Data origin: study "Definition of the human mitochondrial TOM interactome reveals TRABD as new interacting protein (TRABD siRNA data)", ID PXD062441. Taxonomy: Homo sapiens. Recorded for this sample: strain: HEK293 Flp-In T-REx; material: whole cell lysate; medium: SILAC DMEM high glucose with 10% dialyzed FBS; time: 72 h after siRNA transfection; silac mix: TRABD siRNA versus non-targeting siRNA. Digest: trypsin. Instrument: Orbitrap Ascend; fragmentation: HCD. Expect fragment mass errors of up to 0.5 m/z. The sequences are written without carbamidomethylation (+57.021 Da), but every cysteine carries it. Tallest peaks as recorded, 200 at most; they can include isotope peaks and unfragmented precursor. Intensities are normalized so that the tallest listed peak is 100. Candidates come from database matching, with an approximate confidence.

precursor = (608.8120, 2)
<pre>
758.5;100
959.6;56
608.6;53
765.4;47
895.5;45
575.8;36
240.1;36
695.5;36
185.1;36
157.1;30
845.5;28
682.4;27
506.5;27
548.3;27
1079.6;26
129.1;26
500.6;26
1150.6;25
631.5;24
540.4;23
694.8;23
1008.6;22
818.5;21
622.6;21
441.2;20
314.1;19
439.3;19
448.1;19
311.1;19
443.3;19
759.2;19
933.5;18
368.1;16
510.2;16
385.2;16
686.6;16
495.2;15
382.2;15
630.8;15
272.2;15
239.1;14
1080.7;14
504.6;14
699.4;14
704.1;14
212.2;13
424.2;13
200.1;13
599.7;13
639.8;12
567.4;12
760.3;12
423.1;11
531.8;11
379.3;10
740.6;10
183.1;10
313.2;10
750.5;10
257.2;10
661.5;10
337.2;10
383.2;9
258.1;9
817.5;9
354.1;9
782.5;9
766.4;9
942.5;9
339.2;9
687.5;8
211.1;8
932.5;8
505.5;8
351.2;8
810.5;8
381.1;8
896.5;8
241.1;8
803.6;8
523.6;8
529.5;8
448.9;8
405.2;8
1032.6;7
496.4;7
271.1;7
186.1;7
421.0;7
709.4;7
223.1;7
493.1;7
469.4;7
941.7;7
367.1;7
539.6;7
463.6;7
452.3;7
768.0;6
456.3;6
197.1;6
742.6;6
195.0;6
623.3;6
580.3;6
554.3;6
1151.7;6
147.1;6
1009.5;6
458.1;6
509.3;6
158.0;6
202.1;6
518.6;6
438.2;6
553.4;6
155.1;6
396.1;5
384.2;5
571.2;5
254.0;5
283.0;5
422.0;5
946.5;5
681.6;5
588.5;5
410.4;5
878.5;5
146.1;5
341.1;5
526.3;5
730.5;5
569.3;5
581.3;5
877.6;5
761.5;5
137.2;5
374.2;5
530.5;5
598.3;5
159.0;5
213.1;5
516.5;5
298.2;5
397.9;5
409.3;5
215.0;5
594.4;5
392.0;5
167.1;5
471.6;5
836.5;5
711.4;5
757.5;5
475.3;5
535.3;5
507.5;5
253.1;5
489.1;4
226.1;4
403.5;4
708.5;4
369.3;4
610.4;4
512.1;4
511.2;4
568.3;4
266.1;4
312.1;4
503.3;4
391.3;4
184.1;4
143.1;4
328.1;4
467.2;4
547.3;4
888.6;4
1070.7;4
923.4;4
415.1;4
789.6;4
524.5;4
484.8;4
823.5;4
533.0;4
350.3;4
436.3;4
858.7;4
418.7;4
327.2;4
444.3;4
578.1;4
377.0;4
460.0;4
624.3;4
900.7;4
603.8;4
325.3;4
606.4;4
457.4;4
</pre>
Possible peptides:
#1 EQNSPIYISR(+10.01)	firm, 99%
Precursor error: -2.4 ppm
Neutral mass: 1215.609 Da
Order taken from the database: E1-Q2
Identified fragments: 185.1 [y1] | 240.1 [b2-H2O] | 272.2 [y2] | 354.1 [b3-H2O] | 385.2 [y3] | 441.2 [b4-H2O] | 548.3 [y4] | 661.5 [y5] | 758.5 [y6] | 845.5 [y7] | 942.5 [y8-NH3] | 959.6 [y8] | 1032.6 [b9]